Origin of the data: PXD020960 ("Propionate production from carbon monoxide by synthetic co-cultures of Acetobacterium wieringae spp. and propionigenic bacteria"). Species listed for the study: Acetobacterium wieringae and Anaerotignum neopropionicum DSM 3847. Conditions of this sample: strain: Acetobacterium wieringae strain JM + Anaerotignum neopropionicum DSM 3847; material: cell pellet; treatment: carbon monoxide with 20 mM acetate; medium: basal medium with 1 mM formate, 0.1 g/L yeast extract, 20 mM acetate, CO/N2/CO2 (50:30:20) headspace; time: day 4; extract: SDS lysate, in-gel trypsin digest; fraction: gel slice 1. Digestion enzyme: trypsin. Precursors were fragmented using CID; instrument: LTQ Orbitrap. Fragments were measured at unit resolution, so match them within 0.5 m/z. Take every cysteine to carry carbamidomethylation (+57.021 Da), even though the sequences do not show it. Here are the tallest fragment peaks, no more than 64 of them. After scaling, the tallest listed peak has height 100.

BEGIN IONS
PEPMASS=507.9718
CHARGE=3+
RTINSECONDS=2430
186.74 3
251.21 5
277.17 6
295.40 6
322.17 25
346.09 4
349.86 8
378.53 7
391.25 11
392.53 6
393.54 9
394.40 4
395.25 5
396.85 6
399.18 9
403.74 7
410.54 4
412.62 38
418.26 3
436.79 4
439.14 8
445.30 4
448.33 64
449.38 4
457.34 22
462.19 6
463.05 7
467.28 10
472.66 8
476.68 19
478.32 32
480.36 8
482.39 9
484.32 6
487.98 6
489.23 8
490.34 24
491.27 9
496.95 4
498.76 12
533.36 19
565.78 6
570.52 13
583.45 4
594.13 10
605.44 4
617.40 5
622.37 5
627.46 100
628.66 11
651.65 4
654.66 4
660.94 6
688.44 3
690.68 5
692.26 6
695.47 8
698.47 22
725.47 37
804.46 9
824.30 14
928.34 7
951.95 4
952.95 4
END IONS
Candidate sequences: {"QAIIEGIVAGIPNVK": 0.99}
Formula: C69H120N18O20 | Bonds covered: 7 of 14 | Observed mass: 1520.894 Da
Peak annotations: {"y_6": 627.46, "b_9²⁺": 448.33, "b_8²⁺": 412.62, "b_7": 725.47, "y_7": 698.47, "y_4": 457.34, "b_11²⁺": 533.36, "b_10²⁺": 476.68, "y_5": 570.52, "y_8²⁺": 399.18, "y_7²⁺": 349.86, "y_10²⁺": 484.32, "y_12²⁺": 605.44}